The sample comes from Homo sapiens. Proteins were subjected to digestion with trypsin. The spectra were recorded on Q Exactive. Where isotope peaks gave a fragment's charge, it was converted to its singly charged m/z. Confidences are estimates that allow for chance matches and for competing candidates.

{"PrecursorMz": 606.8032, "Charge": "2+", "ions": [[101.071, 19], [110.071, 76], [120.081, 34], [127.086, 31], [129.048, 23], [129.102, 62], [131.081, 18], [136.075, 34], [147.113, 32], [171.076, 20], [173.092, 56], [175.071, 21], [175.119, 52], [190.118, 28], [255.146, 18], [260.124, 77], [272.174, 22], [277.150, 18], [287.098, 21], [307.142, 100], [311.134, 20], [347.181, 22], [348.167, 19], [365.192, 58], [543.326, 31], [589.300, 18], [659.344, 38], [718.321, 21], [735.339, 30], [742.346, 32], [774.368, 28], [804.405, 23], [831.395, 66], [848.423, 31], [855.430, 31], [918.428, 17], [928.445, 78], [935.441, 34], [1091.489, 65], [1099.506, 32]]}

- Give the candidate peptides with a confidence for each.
  IGGGPGDAADVQR 99%

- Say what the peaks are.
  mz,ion
175.12,y1
659.34,y6
774.37,y7
831.40,y8
928.45,y9
1099.51,y12
101.07,Q immonium

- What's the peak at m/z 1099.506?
  m/z 1099.506 is identified as y12, representing the last 12 residues (GGGPGDAADVQR), charge 1+.

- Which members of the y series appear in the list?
  y1, y6, y7, y8, y9 and y12.